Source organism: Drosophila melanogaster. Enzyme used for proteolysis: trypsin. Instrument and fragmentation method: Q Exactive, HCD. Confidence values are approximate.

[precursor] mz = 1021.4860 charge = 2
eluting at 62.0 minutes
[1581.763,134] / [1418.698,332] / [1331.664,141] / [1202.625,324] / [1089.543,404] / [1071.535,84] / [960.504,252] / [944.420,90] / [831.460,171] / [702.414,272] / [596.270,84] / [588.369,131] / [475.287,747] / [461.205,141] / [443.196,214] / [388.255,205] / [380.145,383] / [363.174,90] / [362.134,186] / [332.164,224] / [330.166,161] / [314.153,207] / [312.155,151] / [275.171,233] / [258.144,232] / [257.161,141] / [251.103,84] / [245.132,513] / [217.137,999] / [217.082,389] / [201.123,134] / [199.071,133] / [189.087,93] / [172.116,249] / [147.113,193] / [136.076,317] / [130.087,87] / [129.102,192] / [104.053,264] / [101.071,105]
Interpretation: MLSEYSELEEENISLQK (very high, 99%)
Molecular formula: C87H140N20O34S | Theoretical neutral mass: 2040.9562 Da | Protein match: Protein bicaudal D (BicD, P16568) | Residues: 173-189 | Protein's organism: Drosophila melanogaster | Neutral mass: 2040.957 Da
Fragment matches: 101.071 imm Q, 104.053 imm M, 129.102 y1-H2O, 130.087 y1-NH3, 136.076 imm Y, 147.113 y1, 189.087 SE-CO internal, 199.071 SE-H2O internal, 201.123 LS internal, 217.082 SE internal, 217.137 a2, 245.132 b2, 251.103 YS internal, 257.161 y2-H2O, 258.144 y2-NH3, 275.171 y2, 312.155 LSE-H2O internal, 314.153 b3-H2O, 330.166 LSE internal, 332.164 b3, 362.134 SEY-H2O internal, 380.145 SEY internal, 388.255 y3, 443.196 b4-H2O, 461.205 b4, 475.287 y4, 588.369 y5, 702.414 y6, 831.460 y7, 960.504 y8, 1071.535 y9-H2O, 1089.543 y9, 1202.625 y10, 1331.664 y11, 1418.698 y12, 1581.763 y13